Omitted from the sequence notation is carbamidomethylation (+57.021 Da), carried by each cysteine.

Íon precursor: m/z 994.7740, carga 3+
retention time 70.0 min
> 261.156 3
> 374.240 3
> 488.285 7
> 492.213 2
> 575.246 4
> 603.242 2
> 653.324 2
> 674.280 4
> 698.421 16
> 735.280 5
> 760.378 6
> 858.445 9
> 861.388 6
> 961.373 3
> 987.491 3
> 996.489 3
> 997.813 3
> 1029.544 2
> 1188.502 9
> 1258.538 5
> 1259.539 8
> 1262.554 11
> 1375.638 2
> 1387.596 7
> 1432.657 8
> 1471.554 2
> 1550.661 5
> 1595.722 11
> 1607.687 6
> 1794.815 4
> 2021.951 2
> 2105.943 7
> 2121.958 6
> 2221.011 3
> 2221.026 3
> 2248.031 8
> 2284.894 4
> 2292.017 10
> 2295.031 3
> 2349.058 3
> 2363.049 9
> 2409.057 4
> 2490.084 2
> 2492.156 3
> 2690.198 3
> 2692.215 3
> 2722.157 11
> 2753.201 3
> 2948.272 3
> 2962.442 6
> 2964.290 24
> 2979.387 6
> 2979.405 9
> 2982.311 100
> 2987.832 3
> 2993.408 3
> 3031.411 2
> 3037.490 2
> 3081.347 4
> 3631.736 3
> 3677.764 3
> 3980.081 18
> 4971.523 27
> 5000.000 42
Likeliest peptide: QTDFQAWNECVENSYAQLEHQQTR, probability 60% or other, probability 40%
Peaks accounted for:
> 261.156 3 = ?
> 374.240 3 = ?
> 488.285 7 = ?
> 492.213 2 = b4
> 575.246 4 = ?
> 603.242 2 = b5-NH3
> 653.324 2 = ?
> 674.280 4 = b6-NH3
> 698.421 16 = ?
> 735.280 5 = ?
> 760.378 6 = ?
> 858.445 9 = ?
> 861.388 6 = ?
> 961.373 3 = ?
> 987.491 3 = ?
> 996.489 3 = ?
> 997.813 3 = ?
> 1029.544 2 = ?
> 1188.502 9 = ?
> 1258.538 5 = ?
> 1259.539 8 = ?
> 1262.554 11 = ?
> 1375.638 2 = ?
> 1387.596 7 = ?
> 1432.657 8 = ?
> 1471.554 2 = ?
> 1550.661 5 = ?
> 1595.722 11 = ?
> 1607.687 6 = ?
> 1794.815 4 = ?
> 2021.951 2 = ?
> 2105.943 7 = y17
> 2121.958 6 = ?
> 2221.011 3 = ?
> 2221.026 3 = ?
> 2248.031 8 = ?
> 2284.894 4 = ?
> 2292.017 10 = y18
> 2295.031 3 = ?
> 2349.058 3 = ?
> 2363.049 9 = y19
> 2409.057 4 = ?
> 2490.084 2 = ?
> 2492.156 3 = ?
> 2690.198 3 = ?
> 2692.215 3 = ?
> 2722.157 11 = ?
> 2753.201 3 = y22
> 2948.272 3 = ?
> 2962.442 6 = ?
> 2964.290 24 = ?
> 2979.387 6 = ?
> 2979.405 9 = ?
> 2982.311 100 = p
> 2987.832 3 = ?
> 2993.408 3 = ?
> 3031.411 2 = ?
> 3037.490 2 = ?
> 3081.347 4 = ?
> 3631.736 3 = ?
> 3677.764 3 = ?
> 3980.081 18 = ?
> 4971.523 27 = ?
> 5000.000 42 = ?

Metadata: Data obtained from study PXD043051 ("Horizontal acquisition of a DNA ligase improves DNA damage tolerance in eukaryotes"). The sample was taken from Adineta vaga. Sample details: material: whole animal soluble protein extract. Digestion was done with trypsin. The instrument used was timsTOF Pro.